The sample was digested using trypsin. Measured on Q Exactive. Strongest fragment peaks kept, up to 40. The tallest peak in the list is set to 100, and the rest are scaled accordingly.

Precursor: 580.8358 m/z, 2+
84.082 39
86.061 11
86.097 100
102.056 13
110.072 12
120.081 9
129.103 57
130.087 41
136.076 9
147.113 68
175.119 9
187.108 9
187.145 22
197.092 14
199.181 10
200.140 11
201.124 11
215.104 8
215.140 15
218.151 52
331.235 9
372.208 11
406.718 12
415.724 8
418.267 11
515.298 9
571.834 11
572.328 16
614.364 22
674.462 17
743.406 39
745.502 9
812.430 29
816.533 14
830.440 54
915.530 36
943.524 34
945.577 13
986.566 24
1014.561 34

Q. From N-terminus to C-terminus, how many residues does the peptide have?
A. Residue count: 11.

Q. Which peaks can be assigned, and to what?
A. 84.082 imm K-NH3, 86.097 imm L/I, 102.056 imm E, 129.103 y1-H2O, 130.087 y1-NH3, 147.113 y1, 187.108 int(SV), 200.140 y2-H2O, 201.124 y2-NH3, 218.151 y2, 331.235 y3, 372.208 b7^2, 406.718 b8-H2O^2, 415.724 b8^2, 418.267 y4, 515.298 b5, 571.834 precursor-H2O^2, 572.328 precursor-NH3^2, 614.364 b6, 743.406 b7, 812.430 b8-H2O, 830.440 b8, 915.530 a9, 943.524 b9, 986.566 a10, 1014.561 b10

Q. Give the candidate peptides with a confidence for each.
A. RSLASVESLAK, probability 0.99

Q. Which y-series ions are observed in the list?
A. y1, y2, y3 and y4.